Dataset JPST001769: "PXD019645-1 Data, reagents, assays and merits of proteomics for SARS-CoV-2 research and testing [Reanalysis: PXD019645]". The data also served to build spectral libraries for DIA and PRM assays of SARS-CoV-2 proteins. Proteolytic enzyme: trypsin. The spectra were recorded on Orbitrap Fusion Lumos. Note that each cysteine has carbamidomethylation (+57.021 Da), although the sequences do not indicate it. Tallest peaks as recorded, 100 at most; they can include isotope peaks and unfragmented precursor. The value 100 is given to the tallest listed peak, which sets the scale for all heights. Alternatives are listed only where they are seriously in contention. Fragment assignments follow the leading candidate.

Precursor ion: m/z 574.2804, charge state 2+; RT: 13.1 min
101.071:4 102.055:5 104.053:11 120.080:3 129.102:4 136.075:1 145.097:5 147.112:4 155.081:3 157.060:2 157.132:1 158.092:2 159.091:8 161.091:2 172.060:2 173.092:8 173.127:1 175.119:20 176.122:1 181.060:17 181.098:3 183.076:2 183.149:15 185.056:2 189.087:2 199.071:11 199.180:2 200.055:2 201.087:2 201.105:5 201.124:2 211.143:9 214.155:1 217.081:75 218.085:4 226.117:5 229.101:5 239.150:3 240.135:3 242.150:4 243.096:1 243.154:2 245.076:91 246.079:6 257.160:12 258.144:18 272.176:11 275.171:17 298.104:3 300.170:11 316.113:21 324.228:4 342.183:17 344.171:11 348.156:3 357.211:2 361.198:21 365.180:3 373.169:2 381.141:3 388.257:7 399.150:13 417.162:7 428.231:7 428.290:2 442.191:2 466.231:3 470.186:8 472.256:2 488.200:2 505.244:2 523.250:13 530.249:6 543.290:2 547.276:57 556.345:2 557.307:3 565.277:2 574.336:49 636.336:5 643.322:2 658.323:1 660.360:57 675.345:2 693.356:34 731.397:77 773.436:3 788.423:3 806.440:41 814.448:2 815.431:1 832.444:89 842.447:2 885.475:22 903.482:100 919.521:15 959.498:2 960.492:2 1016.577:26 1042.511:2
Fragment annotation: 175.119 y_1, 361.198 y_2, 547.276 y_3, 660.360 y_4, 731.397 y_5, 832.444 y_6, 903.482 y_7, 245.076 b_2, 316.113 b_3, 417.162 b_4, 488.200 b_5, 158.092 y_1-NH3, 344.171 y_2-NH3, 530.249 y_3-NH3, 885.475 y_7-H2O, 298.104 b_3-H2O, 399.150 b_4-H2O, 470.186 b_5-H2O, 217.081 a_2, 565.277 parent-H2O 2+, 145.097 internal AT-CO, 155.081 internal AT-H2O, 173.092 internal AT, 183.076 internal EA-H2O, 201.087 internal EA, 272.176 internal LW-CO, 300.170 internal LW, 357.211 internal ATAL, 373.169 internal EATA, 472.256 internal TALW, 102.055 immonium E, 159.091 immonium W, 176.122 y_1 isotope, 218.085 a_2 isotope, 246.079 b_2 isotope
Candidate sequences:
* DEATALWWR [0.99]
Molecular formula: C53H74N14O15
Calculated mass: 1146.5458 Da
Precursor mass error: +0.4 ppm
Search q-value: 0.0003
Neutral mass: 1146.546 Da
Residues the ladder does not order: D1-E2